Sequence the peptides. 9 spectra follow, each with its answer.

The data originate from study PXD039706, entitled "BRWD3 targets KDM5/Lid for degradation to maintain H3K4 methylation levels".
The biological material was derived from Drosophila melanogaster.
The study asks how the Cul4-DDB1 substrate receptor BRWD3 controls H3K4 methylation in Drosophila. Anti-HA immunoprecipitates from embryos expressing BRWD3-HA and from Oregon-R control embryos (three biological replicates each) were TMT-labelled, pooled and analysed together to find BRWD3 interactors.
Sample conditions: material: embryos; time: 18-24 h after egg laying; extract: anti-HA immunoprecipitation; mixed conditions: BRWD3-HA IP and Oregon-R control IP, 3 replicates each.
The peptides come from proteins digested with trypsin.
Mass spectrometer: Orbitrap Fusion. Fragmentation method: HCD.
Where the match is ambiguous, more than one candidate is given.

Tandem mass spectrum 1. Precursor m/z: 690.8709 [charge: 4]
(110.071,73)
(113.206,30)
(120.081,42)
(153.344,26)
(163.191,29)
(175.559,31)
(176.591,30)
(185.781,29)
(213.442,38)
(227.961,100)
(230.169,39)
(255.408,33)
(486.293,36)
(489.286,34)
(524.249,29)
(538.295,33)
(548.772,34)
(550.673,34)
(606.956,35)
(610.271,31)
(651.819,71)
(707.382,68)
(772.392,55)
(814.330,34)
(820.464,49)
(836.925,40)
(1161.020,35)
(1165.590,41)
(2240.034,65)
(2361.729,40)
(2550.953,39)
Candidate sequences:
1. (tmt)-SATPYMDLGHLQQVAVISNLFAR	0.90
Mass error: -3.1 ppm
Bond coverage: 5 of 22
Precursor neutral mass: 2759.454 Da
Fragment ions:
(110.071,73) "immonium H"
(113.206,30) "n/a"
(120.081,42) "immonium F"
(153.344,26) "n/a"
(163.191,29) "n/a"
(175.559,31) "n/a"
(176.591,30) "n/a"
(185.781,29) "n/a"
(213.442,38) "n/a"
(227.961,100) "n/a"
(230.169,39) "tag ion"
(255.408,33) "n/a"
(486.293,36) "n/a"
(489.286,34) "b3"
(524.249,29) "n/a"
(538.295,33) "n/a"
(548.772,34) "n/a"
(550.673,34) "n/a"
(606.956,35) "n/a"
(610.271,31) "n/a"
(651.819,71) "b10^2"
(707.382,68) "y6"
(772.392,55) "b12^2"
(814.330,34) "n/a"
(820.464,49) "y7"
(836.925,40) "n/a"
(1161.020,35) "n/a"
(1165.590,41) "n/a"
(2240.034,65) "n/a"
(2361.729,40) "n/a"
(2550.953,39) "n/a"

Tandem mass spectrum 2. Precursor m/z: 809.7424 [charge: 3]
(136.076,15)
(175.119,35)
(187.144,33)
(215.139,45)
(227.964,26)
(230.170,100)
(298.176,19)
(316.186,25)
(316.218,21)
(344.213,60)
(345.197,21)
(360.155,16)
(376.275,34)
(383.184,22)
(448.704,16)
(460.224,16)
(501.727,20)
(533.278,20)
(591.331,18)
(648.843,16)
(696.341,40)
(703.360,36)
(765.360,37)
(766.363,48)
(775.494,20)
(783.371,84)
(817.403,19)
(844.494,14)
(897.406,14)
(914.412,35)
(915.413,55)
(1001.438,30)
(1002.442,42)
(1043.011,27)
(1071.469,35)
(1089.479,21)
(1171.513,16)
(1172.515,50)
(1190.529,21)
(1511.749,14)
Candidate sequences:
1. (tmt)-NPFDNVTDDELNEYK(tmt)R	0.90
Mass error: -2.7 ppm
Bond coverage: 5 of 15
Precursor neutral mass: 2426.205 Da
Fragment ions:
(136.076,15) "immonium Y"
(175.119,35) "y1"
(187.144,33) "n/a"
(215.139,45) "n/a"
(227.964,26) "n/a"
(230.170,100) "tag ion"
(298.176,19) "n/a"
(316.186,25) "n/a"
(316.218,21) "a1"
(344.213,60) "b1"
(345.197,21) "n/a"
(360.155,16) "n/a"
(376.275,34) "n/a"
(383.184,22) "n/a"
(448.704,16) "n/a"
(460.224,16) "n/a"
(501.727,20) "n/a"
(533.278,20) "n/a"
(591.331,18) "n/a"
(648.843,16) "n/a"
(696.341,40) "n/a"
(703.360,36) "b4"
(765.360,37) "n/a"
(766.363,48) "n/a"
(775.494,20) "n/a"
(783.371,84) "n/a"
(817.403,19) "b5"
(844.494,14) "n/a"
(897.406,14) "n/a"
(914.412,35) "n/a"
(915.413,55) "n/a"
(1001.438,30) "n/a"
(1002.442,42) "n/a"
(1043.011,27) "n/a"
(1071.469,35) "n/a"
(1089.479,21) "n/a"
(1171.513,16) "n/a"
(1172.515,50) "n/a"
(1190.529,21) "n/a"
(1511.749,14) "y10"

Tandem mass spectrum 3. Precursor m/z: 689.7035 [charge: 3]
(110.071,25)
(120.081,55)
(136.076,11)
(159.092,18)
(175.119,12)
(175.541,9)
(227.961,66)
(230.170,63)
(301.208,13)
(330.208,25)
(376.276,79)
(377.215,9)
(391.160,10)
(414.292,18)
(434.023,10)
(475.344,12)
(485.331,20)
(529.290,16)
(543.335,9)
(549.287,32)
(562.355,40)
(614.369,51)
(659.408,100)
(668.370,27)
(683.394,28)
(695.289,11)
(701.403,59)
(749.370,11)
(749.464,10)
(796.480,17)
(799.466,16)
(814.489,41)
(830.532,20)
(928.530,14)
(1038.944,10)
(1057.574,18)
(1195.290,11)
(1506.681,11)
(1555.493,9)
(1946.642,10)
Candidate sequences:
1. (tmt)-ALAESLNEFGM(ox)PWK(tmt)	0.99
Mass error: -1.2 ppm
Bond coverage: 11 of 13
Precursor neutral mass: 2066.089 Da
Fragment ions:
(110.071,25) "n/a"
(120.081,55) "immonium F"
(136.076,11) "n/a"
(159.092,18) "immonium W"
(175.119,12) "n/a"
(175.541,9) "n/a"
(227.961,66) "n/a"
(230.170,63) "tag ion"
(301.208,13) "b1"
(330.208,25) "y3^2"
(376.276,79) "y1"
(377.215,9) "n/a"
(391.160,10) "NEF internal"
(414.292,18) "b2"
(434.023,10) "n/a"
(475.344,12) "n/a"
(485.331,20) "b3"
(529.290,16) "n/a"
(543.335,9) "n/a"
(549.287,32) "n/a"
(562.355,40) "y2"
(614.369,51) "b4"
(659.408,100) "y3"
(668.370,27) "p-CH4SO^3"
(683.394,28) "b5-H2O"
(695.289,11) "n/a"
(701.403,59) "b5"
(749.370,11) "n/a"
(749.464,10) "n/a"
(796.480,17) "b6-H2O"
(799.466,16) "y5-CH4SO"
(814.489,41) "b6"
(830.532,20) "n/a"
(928.530,14) "b7"
(1038.944,10) "n/a"
(1057.574,18) "b8"
(1195.290,11) "n/a"
(1506.681,11) "n/a"
(1555.493,9) "n/a"
(1946.642,10) "n/a"

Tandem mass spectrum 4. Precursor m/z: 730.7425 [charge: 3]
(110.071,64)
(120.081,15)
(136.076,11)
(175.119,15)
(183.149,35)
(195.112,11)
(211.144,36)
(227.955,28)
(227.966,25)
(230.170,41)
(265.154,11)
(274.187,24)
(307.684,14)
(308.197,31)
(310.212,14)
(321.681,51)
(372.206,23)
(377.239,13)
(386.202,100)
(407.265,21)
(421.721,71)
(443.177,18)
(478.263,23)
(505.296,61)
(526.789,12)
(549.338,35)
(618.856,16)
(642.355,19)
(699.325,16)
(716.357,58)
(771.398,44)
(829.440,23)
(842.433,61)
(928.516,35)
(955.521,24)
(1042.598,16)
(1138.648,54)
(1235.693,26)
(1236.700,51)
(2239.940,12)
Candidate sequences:
1. (tmt)-FQHEALPPIVLPSEEVR	0.99
Mass error: +0.4 ppm
Bond coverage: 12 of 16
Precursor neutral mass: 2189.206 Da
Fragment ions:
(110.071,64) "immonium H"
(120.081,15) "immonium F"
(136.076,11) "n/a"
(175.119,15) "y1"
(183.149,35) "LP-CO internal"
(195.112,11) "PP internal"
(211.144,36) "LP internal"
(227.955,28) "n/a"
(227.966,25) "n/a"
(230.170,41) "tag ion"
(265.154,11) "n/a"
(274.187,24) "y2"
(307.684,14) "n/a"
(308.197,31) "LPP internal"
(310.212,14) "PIV internal"
(321.681,51) "b3^2"
(372.206,23) "n/a"
(377.239,13) "b1"
(386.202,100) "b4^2"
(407.265,21) "PPIV internal"
(421.721,71) "b5^2"
(443.177,18) "PSEE internal"
(478.263,23) "b6^2"
(505.296,61) "b2"
(526.789,12) "b7^2"
(549.338,35) "n/a"
(618.856,16) "n/a"
(642.355,19) "b3"
(699.325,16) "y6-NH3"
(716.357,58) "y6"
(771.398,44) "b4"
(829.440,23) "y7"
(842.433,61) "b5"
(928.516,35) "y8"
(955.521,24) "b6"
(1042.598,16) "n/a"
(1138.648,54) "y10"
(1235.693,26) "y11"
(1236.700,51) "n/a"
(2239.940,12) "n/a"

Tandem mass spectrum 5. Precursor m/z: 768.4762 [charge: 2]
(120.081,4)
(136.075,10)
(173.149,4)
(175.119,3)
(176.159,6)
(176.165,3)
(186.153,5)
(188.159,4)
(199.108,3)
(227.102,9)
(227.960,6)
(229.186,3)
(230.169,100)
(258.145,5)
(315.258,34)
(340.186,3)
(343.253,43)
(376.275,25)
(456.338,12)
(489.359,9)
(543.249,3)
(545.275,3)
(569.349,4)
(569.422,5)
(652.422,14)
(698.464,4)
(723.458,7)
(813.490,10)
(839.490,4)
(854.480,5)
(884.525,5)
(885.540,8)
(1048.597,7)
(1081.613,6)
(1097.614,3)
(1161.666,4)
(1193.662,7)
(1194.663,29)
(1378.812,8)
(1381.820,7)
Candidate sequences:
1. (tmt)-LLLEDAYIK(tmt)	0.99
Mass error: +0.1 ppm
Bond coverage: 8 of 8
Precursor neutral mass: 1534.938 Da
Fragment ions:
(120.081,4) "n/a"
(136.075,10) "immonium Y"
(173.149,4) "n/a"
(175.119,3) "n/a"
(176.159,6) "n/a"
(176.165,3) "n/a"
(186.153,5) "n/a"
(188.159,4) "n/a"
(199.108,3) "n/a"
(227.102,9) "n/a"
(227.960,6) "n/a"
(229.186,3) "n/a"
(230.169,100) "tag ion"
(258.145,5) "n/a"
(315.258,34) "a1"
(340.186,3) "n/a"
(343.253,43) "b1"
(376.275,25) "y1"
(456.338,12) "b2"
(489.359,9) "y2"
(543.249,3) "n/a"
(545.275,3) "n/a"
(569.349,4) "n/a"
(569.422,5) "b3"
(652.422,14) "y3"
(698.464,4) "b4"
(723.458,7) "y4"
(813.490,10) "b5"
(839.490,4) "n/a"
(854.480,5) "n/a"
(884.525,5) "b6"
(885.540,8) "n/a"
(1048.597,7) "n/a"
(1081.613,6) "n/a"
(1097.614,3) "n/a"
(1161.666,4) "n/a"
(1193.662,7) "n/a"
(1194.663,29) "n/a"
(1378.812,8) "n/a"
(1381.820,7) "n/a"

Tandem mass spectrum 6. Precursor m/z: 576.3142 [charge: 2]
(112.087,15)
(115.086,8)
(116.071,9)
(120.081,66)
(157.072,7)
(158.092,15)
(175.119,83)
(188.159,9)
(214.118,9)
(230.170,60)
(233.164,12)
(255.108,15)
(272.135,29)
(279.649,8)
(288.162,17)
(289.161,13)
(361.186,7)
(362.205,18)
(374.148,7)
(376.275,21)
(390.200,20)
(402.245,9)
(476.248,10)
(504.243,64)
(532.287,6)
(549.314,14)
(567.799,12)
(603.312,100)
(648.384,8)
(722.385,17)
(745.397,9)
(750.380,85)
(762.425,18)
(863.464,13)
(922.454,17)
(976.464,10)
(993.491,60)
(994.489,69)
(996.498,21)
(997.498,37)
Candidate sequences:
1. (tmt)-C(cam)NVFINR	0.99
Mass error: +1.6 ppm
Bond coverage: 6 of 6
Precursor neutral mass: 1150.614 Da
Fragment ions:
(112.087,15) "immonium R-NH3"
(115.086,8) "n/a"
(116.071,9) "n/a"
(120.081,66) "immonium F"
(157.072,7) "n/a"
(158.092,15) "y1-NH3"
(175.119,83) "y1"
(188.159,9) "n/a"
(214.118,9) "NV internal"
(230.170,60) "tag ion"
(233.164,12) "n/a"
(255.108,15) "n/a"
(272.135,29) "y2-NH3"
(279.649,8) "n/a"
(288.162,17) "n/a"
(289.161,13) "y2"
(361.186,7) "NVF internal"
(362.205,18) "a1"
(374.148,7) "n/a"
(376.275,21) "n/a"
(390.200,20) "b1"
(402.245,9) "y3"
(476.248,10) "a2"
(504.243,64) "b2"
(532.287,6) "y4-NH3"
(549.314,14) "y4"
(567.799,12) "p-NH3^2"
(603.312,100) "b3"
(648.384,8) "y5"
(722.385,17) "a4"
(745.397,9) "y6-NH3"
(750.380,85) "b4"
(762.425,18) "y6"
(863.464,13) "b5"
(922.454,17) "n/a"
(976.464,10) "n/a"
(993.491,60) "n/a"
(994.489,69) "n/a"
(996.498,21) "n/a"
(997.498,37) "n/a"

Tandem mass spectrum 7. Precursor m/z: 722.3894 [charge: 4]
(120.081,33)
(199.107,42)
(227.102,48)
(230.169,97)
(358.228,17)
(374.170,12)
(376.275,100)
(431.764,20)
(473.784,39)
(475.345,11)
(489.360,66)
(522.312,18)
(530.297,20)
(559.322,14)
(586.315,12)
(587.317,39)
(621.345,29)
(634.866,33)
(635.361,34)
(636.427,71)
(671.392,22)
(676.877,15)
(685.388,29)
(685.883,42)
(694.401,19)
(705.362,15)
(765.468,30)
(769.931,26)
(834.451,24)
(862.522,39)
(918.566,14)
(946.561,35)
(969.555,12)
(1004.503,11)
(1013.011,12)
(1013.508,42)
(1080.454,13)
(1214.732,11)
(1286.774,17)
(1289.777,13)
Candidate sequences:
1. (tmt)-EETK(tmt)PPQTPAEGEGDPEFIK(tmt)	0.90
Mass error: +0.6 ppm
Bond coverage: 9 of 19
Precursor neutral mass: 2885.528 Da
Fragment ions:
(120.081,33) "immonium F"
(199.107,42) "TP internal"
(227.102,48) "PE internal"
(230.169,97) "tag ion"
(358.228,17) "n/a"
(374.170,12) "PEF internal"
(376.275,100) "y1"
(431.764,20) "y5^2"
(473.784,39) "b4^2"
(475.345,11) "n/a"
(489.360,66) "y2"
(522.312,18) "b5^2"
(530.297,20) "n/a"
(559.322,14) "n/a"
(586.315,12) "n/a"
(587.317,39) "n/a"
(621.345,29) "n/a"
(634.866,33) "b7^2"
(635.361,34) "n/a"
(636.427,71) "y3"
(671.392,22) "n/a"
(676.877,15) "b8-NH3^2"
(685.388,29) "b8^2"
(685.883,42) "n/a"
(694.401,19) "n/a"
(705.362,15) "n/a"
(765.468,30) "y4"
(769.931,26) "n/a"
(834.451,24) "n/a"
(862.522,39) "y5"
(918.566,14) "a4"
(946.561,35) "b4"
(969.555,12) "n/a"
(1004.503,11) "b15-NH3^2"
(1013.011,12) "b15^2"
(1013.508,42) "n/a"
(1080.454,13) "n/a"
(1214.732,11) "n/a"
(1286.774,17) "n/a"
(1289.777,13) "n/a"

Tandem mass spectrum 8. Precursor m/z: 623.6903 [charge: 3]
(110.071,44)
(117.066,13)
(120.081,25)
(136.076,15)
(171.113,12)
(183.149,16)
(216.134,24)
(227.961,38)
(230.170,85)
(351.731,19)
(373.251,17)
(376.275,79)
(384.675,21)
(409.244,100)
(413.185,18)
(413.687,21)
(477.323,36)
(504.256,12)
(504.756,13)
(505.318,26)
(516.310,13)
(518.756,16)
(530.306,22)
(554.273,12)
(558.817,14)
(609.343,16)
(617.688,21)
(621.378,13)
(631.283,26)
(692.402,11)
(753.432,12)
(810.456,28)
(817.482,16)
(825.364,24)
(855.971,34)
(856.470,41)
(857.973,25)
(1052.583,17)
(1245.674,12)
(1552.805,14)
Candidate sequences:
1. (tmt)-K(tmt)DDLEGEFTK(tmt)	0.99
Mass error: -0.5 ppm
Bond coverage: 7 of 9
Precursor neutral mass: 1868.049 Da
Fragment ions:
(110.071,44) "n/a"
(117.066,13) "n/a"
(120.081,25) "immonium F"
(136.076,15) "n/a"
(171.113,12) "n/a"
(183.149,16) "n/a"
(216.134,24) "n/a"
(227.961,38) "n/a"
(230.170,85) "tag ion"
(351.731,19) "b2^2"
(373.251,17) "n/a"
(376.275,79) "y1"
(384.675,21) "n/a"
(409.244,100) "b3^2"
(413.185,18) "n/a"
(413.687,21) "n/a"
(477.323,36) "y2"
(504.256,12) "n/a"
(504.756,13) "n/a"
(505.318,26) "n/a"
(516.310,13) "n/a"
(518.756,16) "n/a"
(530.306,22) "b5^2"
(554.273,12) "n/a"
(558.817,14) "b6^2"
(609.343,16) "n/a"
(617.688,21) "p-H2O^3"
(621.378,13) "n/a"
(631.283,26) "n/a"
(692.402,11) "n/a"
(753.432,12) "y4"
(810.456,28) "y5"
(817.482,16) "b3"
(825.364,24) "n/a"
(855.971,34) "n/a"
(856.470,41) "n/a"
(857.973,25) "n/a"
(1052.583,17) "y7"
(1245.674,12) "b7"
(1552.805,14) "n/a"

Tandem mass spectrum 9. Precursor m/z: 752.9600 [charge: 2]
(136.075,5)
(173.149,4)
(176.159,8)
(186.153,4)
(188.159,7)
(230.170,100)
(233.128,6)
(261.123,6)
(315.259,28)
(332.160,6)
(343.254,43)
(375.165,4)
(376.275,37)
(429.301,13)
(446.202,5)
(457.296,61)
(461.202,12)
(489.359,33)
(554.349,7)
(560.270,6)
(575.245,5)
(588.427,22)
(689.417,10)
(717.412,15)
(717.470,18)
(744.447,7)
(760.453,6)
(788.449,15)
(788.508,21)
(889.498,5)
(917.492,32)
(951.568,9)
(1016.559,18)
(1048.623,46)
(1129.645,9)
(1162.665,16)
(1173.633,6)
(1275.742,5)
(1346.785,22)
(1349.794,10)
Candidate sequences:
1. (tmt)-LNPYAEVLK(tmt)	0.99
Mass error: -0.8 ppm
Bond coverage: 8 of 8
Precursor neutral mass: 1503.905 Da
Fragment ions:
(136.075,5) "immonium Y"
(173.149,4) "n/a"
(176.159,8) "n/a"
(186.153,4) "n/a"
(188.159,7) "n/a"
(230.170,100) "tag ion"
(233.128,6) "PY-CO internal"
(261.123,6) "PY internal"
(315.259,28) "a1"
(332.160,6) "PYA internal"
(343.254,43) "b1"
(375.165,4) "NPY internal"
(376.275,37) "y1"
(429.301,13) "a2"
(446.202,5) "NPYA internal"
(457.296,61) "b2"
(461.202,12) "PYAE internal"
(489.359,33) "y2"
(554.349,7) "b3"
(560.270,6) "PYAEV internal"
(575.245,5) "n/a"
(588.427,22) "y3"
(689.417,10) "a4"
(717.412,15) "b4"
(717.470,18) "y4"
(744.447,7) "p-NH3^2"
(760.453,6) "a5"
(788.449,15) "b5"
(788.508,21) "y5"
(889.498,5) "a6"
(917.492,32) "b6"
(951.568,9) "y6"
(1016.559,18) "b7"
(1048.623,46) "y7"
(1129.645,9) "b8"
(1162.665,16) "y8"
(1173.633,6) "n/a"
(1275.742,5) "n/a"
(1346.785,22) "n/a"
(1349.794,10) "n/a"